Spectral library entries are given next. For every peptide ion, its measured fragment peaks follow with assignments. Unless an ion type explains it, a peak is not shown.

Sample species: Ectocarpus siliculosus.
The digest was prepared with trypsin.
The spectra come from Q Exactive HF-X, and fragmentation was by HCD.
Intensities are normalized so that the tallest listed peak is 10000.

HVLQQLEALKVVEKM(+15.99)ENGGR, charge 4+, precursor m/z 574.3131
919.499[5171] = b8;
788.411[5033] = y14++;
756.416[2862] = y14-CH4SO++;
723.893[4603] = y13++;
688.366[4904] = y12++;
679.279[2962] = y6;
632.330[4900] = y11++ iso1;
631.828[4519] = y11++;
615.285[4022] = y6-CH4SO;
606.336[9448] = b5;
599.829[2993] = y11-CH4SO++;
567.782[4515] = y10++;
558.564[8077] = precursor-CH4SO++++ iso1;
558.314[6530] = precursor-CH4SO++++;
532.248[5435] = y5;
518.247[3181] = y9++;
478.281[5013] = b4;
460.251[2826] = b8++;
403.204[3919] = y4;
237.135[9473] = b2;
209.140[10000] = a2;
175.119[5970] = y1
Conf.: secure, 99%

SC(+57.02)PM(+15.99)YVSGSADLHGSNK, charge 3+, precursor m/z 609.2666
1334.629[3342] = y13;
1171.571[1942] = y12;
1072.500[8797] = y11;
985.467[2742] = y10;
841.423[1450] = y8;
789.865[5171] = y15++;
770.377[1568] = y7;
757.867[3167] = y15-CH4SO++;
655.352[2368] = y6;
586.291[1422] = y12++;
542.268[3925] = y5;
536.753[2614] = y11++;
526.912[5759] = y15+++;
507.228[2334] = internal-PM(+15.99)YV;
408.159[5247] = internal-PM(+15.99)Y;
405.210[4870] = y4;
328.178[1838] = y6++;
271.638[1893] = y5++;
248.070[6517] = b2;
245.096[10000] = internal-PM(+15.99);
220.075[3806] = a2;
147.113[1914] = y1;
136.076[2538] = immonium Y;
131.082[3110] = y2++;
129.103[5377] = y1-H2O
Conf.: secure, 99%

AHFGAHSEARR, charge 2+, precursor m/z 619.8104
1064.503[1740] = b10;
1030.520[1533] = y9;
1013.493[1956] = y9-NH3;
883.452[1358] = y8;
866.422[1425] = y8-NH3;
837.360[703] = b8;
755.388[906] = y6;
611.301[9464] = precursor-NH3++;
610.806[4755] = precursor-H2O++;
601.311[642] = y5-NH3;
584.293[2102] = y10++;
575.779[1123] = y10-NH3++;
515.763[3700] = y9++;
507.251[1475] = y9-NH3++;
484.231[960] = b5;
442.228[659] = y8++;
413.193[789] = b4;
402.257[1239] = y3;
356.172[3114] = b3;
209.104[10000] = b2;
181.109[1594] = a2;
175.119[7509] = y1;
157.109[847] = y1-H2O;
112.087[1080] = immonium R-NH3;
110.072[862] = immonium H
Conf.: secure, 99%

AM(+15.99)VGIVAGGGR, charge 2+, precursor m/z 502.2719
785.464[2332] = y9;
686.395[2578] = y8;
516.291[2191] = y6;
417.220[1248] = y5;
346.184[805] = y4;
219.080[3916] = b2;
175.119[1207] = y1;
86.097[10000] = immonium L/I;
72.082[868] = immonium V
Conf.: secure, 99%

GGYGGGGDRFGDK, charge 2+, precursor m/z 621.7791
1096.440[695] = b12;
965.444[3246] = y10;
908.419[1699] = y9;
851.400[787] = y8;
794.384[477] = y7;
612.779[1089] = precursor-H2O++;
604.315[1411] = y5-H2O;
593.267[923] = y12++;
564.758[2112] = y11++;
483.225[3293] = y10++;
454.713[908] = y9++;
335.136[487] = b4;
278.114[937] = b3;
221.092[442] = internal-GY;
193.097[539] = internal-GY-CO;
147.113[1719] = y1;
136.076[10000] = immonium Y;
130.087[889] = y1-NH3;
129.103[1617] = y1-H2O;
115.051[444] = b2
Conf.: secure, 99%